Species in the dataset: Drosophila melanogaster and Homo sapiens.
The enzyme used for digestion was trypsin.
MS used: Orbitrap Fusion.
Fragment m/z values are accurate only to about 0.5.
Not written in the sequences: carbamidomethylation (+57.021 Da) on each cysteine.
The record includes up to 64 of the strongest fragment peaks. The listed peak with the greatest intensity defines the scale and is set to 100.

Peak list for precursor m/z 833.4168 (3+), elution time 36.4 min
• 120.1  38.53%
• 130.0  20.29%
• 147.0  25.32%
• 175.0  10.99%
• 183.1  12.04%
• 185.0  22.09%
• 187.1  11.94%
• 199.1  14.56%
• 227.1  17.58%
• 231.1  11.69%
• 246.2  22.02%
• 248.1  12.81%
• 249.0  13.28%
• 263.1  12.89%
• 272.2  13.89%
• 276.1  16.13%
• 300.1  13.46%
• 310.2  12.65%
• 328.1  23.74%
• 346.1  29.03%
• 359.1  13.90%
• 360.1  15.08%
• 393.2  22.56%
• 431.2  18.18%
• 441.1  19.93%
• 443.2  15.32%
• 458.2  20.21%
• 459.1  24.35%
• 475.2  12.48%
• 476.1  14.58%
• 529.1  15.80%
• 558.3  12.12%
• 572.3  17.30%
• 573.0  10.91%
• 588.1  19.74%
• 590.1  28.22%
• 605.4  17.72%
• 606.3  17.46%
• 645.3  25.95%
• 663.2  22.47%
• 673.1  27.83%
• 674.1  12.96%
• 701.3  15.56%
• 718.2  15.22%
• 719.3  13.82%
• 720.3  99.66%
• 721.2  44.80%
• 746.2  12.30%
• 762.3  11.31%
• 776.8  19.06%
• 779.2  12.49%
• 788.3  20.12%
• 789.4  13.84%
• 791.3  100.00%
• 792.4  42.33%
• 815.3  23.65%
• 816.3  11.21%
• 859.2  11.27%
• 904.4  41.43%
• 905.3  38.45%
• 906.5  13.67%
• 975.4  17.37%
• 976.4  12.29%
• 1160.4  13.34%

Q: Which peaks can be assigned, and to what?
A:
imm(F): 120.1
y1-NH3: 130.0
y1: 147.0
y2: 246.2
a2: 248.1
b2: 276.1
b3-H2O: 359.1
y3: 393.2
b4-H2O: 458.2
b4-NH3: 459.1
y4-NH3: 475.2
b4: 476.1
b5: 605.4
y6-H2O or b11-H2O 2+: 645.3
y6: 663.2
b6-NH3: 701.3
b6: 718.2
y7: 720.3
y7 isotope: 721.2
b13 2+: 762.3
y8: 791.3
y8 isotope: 792.4
b7-H2O: 815.3
b7-H2O isotope: 816.3
y9: 904.4
y10: 975.4
y10 isotope: 976.4
b10: 1160.4

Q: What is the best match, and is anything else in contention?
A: QFTVELDPETFDTAIAGGNVFVK
Probability: 0.99

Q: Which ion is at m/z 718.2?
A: The annotation at m/z 718.2 is b6, which stands for the first 6 residues (QFTVEL), charge 1+.